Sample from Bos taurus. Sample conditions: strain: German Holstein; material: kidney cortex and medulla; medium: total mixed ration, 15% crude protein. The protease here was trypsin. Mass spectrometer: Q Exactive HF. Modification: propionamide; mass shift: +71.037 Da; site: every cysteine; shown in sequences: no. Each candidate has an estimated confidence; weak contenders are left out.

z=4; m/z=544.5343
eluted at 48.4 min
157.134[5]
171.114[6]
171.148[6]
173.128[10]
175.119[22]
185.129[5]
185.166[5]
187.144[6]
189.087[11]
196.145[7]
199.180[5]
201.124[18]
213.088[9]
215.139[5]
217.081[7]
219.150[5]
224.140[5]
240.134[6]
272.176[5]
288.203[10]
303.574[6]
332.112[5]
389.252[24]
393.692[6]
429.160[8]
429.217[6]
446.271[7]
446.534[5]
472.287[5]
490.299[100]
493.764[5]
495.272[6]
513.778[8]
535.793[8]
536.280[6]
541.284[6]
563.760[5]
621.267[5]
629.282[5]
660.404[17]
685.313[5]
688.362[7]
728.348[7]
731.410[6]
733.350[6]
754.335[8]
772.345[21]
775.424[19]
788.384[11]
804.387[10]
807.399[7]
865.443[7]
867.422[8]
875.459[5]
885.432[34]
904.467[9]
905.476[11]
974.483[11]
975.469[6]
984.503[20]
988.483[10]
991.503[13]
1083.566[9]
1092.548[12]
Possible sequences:
- KQPESDSLVVTSEDGITTIR [near certain, 99%]
Formula: C91H155N25O36
Theoretical neutral mass: 2174.1067 Da
Precursor mass error: +0.7 ppm
Intensity explained: 66%
Cleavages seen: 13 of 19
Source protein: Enoyl-CoA delta isomerase 2 (ECI2, A0AAA9TZC7)
Organism: Bos taurus
Precursor neutral mass: 2174.108 Da
Residues whose order the peaks leave open: K1-D6, G15-I16
Assignments:
157.134[5] (n/a)
171.114[6] (GI internal)
171.148[6] (n/a)
173.128[10] (SL-28 internal)
175.119[22] (y1)
185.129[5] (n/a)
185.166[5] (n/a)
187.144[6] (IT-28 internal)
189.087[11] (TS internal)
196.145[7] (n/a)
199.180[5] (n/a)
201.124[18] (SL internal)
213.088[9] (n/a)
215.139[5] (IT internal)
217.081[7] (ES internal)
219.150[5] (n/a)
224.140[5] (n/a)
240.134[6] (b2-17)
272.176[5] (n/a)
288.203[10] (y2)
303.574[6] (n/a)
332.112[5] (n/a)
389.252[24] (y3)
393.692[6] (n/a)
429.160[8] (PESD internal)
429.217[6] (n/a)
446.271[7] (n/a)
446.534[5] (n/a)
472.287[5] (y4-18)
490.299[100] (y4)
493.764[5] (n/a)
495.272[6] (n/a)
513.778[8] (n/a)
535.793[8] (n/a)
536.280[6] (n/a)
541.284[6] (n/a)
563.760[5] (n/a)
621.267[5] (n/a)
629.282[5] (n/a)
660.404[17] (y6)
685.313[5] (b6)
688.362[7] (n/a)
728.348[7] (n/a)
731.410[6] (n/a)
733.350[6] (n/a)
754.335[8] (b7-18)
772.345[21] (b7)
775.424[19] (y7)
788.384[11] (n/a)
804.387[10] (n/a)
807.399[7] (n/a)
865.443[7] (n/a)
867.422[8] (b8-18)
875.459[5] (n/a)
885.432[34] (b8)
904.467[9] (y8)
905.476[11] (y8 13C)
974.483[11] (y9-17)
975.469[6] (n/a)
984.503[20] (b9)
988.483[10] (n/a)
991.503[13] (y9)
1083.566[9] (b10)
1092.548[12] (y10)